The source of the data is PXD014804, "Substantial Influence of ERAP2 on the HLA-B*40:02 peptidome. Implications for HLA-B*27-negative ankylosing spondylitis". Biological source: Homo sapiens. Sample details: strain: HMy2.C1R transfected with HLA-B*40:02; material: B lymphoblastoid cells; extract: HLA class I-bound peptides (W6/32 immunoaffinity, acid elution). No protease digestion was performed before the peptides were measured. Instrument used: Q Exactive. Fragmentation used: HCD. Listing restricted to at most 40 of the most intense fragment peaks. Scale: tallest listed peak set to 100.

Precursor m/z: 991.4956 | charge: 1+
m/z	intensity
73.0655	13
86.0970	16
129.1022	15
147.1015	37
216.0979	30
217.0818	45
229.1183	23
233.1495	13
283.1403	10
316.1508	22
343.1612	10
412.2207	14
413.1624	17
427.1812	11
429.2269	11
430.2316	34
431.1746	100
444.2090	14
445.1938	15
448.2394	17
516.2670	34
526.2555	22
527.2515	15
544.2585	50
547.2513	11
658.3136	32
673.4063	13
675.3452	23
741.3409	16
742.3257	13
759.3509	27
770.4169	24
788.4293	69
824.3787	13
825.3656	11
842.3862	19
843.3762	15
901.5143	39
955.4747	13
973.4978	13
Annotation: y2 (233.1495), y4 (448.2394), b2 (217.0818), b3 (316.1508), b4 (431.1746), b5 (544.2585), b7 (759.3509), y4-H2O (430.2316), b4-H2O (413.1624), b5-H2O (526.2555), b7-H2O (741.3409), b7-NH3 (742.3257), b8-H2O (842.3862), b8-NH3 (843.3762), a5 (516.2670), int. NT (216.0979), int. EV (229.1183), int. DIN (343.1612), int. DINT (444.2090), imm. L/I (86.0970)
Ranking:
1. SEVDINTTL (0.99)
PTMs: none
Formula: C41H70N10O18
Calculated monoisotopic mass: 990.4870 Da
Precursor mass error: +1.4 ppm
Explained intensity: 57%
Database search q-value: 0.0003
From protein: Exportin-4 (XPO4, Q9C0E2)
Taxon: Homo sapiens
Observed mass: 990.488 Da
Stretches of unproven order: S1-E2, N6-T7, T8-L9